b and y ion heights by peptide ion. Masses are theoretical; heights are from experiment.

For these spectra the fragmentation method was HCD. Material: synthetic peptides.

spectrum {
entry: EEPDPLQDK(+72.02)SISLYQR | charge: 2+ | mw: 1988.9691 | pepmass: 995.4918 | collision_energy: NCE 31
m/z          I            ion
--------------------------------------
866.449      100          y14 2+
866.473      100          y7
760.409      63           y12 2+
666.357      60           y5
1181.616     58           y9
1309.675     42           y10
175.119      39           y1
466.241      35           y3
1066.589     34           y8
259.092      34           b2
779.441      24           y6
1519.812     23           y12
303.178      19           y2
1422.759     16           y11
579.325      13           y4
356.145      9            b3
1124.511     5            b9
681.309      5            b6
930.971      3            y15 2+
1731.891     2            y14
655.341      2            y10 2+
568.225      2            b5
1211.543     2            b10
706.333      1            b12 2+
844.407      1            b14 2+
809.368      1            b7
1324.627     1            b11
908.436      1            b15 2+
}

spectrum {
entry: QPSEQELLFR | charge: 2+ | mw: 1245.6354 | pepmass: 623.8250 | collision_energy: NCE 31
m/z          I            ion
--------------------------------------
175.119      100          y1
322.187      45           y2
677.398      42           y5
805.457      40           y6
1021.531     34           y8
548.355      34           y4
435.271      29           y3
226.119      19           b2
313.151      12           b3
442.193      11           b4
570.252      9            b5
511.269      7            y8 2+
1118.584     6            y9
559.796      5            y9 2+
812.378      3            b7
934.499      3            y7
925.463      2            b8
403.232      2            y6 2+
339.203      1            y5 2+
}

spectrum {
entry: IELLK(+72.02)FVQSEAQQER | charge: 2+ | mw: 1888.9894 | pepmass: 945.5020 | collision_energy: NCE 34
m/z          I            ion
--------------------------------------
175.119      100          y1
1221.586     73           y10
243.134      61           b2
1074.517     38           y9
356.218      31           b3
847.390      27           y7
1421.702     27           y11
975.449      26           y8
631.316      22           y5
432.220      12           y3
}